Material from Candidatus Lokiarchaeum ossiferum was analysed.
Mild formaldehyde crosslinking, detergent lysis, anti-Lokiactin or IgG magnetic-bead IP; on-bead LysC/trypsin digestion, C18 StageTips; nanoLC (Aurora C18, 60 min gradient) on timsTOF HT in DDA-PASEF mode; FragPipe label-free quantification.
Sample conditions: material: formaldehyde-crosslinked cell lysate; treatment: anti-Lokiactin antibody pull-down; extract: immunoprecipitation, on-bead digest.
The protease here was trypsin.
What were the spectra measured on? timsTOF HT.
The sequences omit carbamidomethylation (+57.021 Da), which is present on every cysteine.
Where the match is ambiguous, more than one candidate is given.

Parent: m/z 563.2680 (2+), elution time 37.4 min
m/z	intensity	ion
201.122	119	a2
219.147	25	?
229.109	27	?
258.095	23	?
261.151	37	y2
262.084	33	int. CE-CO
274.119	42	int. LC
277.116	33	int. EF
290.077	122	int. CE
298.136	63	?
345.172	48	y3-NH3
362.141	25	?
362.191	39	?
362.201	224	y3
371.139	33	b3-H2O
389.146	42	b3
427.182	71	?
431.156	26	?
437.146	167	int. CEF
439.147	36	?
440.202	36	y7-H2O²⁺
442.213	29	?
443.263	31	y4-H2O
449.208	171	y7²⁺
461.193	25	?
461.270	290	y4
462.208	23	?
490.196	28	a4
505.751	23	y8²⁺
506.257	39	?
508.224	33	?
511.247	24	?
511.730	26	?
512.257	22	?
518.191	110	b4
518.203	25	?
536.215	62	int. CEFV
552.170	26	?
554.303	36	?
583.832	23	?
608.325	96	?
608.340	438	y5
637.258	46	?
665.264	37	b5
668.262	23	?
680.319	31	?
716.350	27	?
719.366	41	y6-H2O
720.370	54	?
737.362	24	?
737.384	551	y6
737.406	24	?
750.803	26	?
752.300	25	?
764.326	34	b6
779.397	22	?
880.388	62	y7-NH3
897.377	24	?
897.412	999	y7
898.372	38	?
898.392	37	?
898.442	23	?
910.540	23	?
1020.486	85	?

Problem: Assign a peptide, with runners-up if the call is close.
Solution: DLCEFVTNK
Chance of being right: 99%
Could also be: none close

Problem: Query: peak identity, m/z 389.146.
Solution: The annotation at m/z 389.146 is b3, which stands for the first 3 residues (DLC), charge 1+.

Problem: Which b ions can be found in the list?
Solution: b3, b4, b5 and b6.

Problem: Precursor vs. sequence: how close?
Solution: From the calculated m/z, 563.2659, an error of +3.8 ppm follows.

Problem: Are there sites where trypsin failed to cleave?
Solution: Missed sites: 0.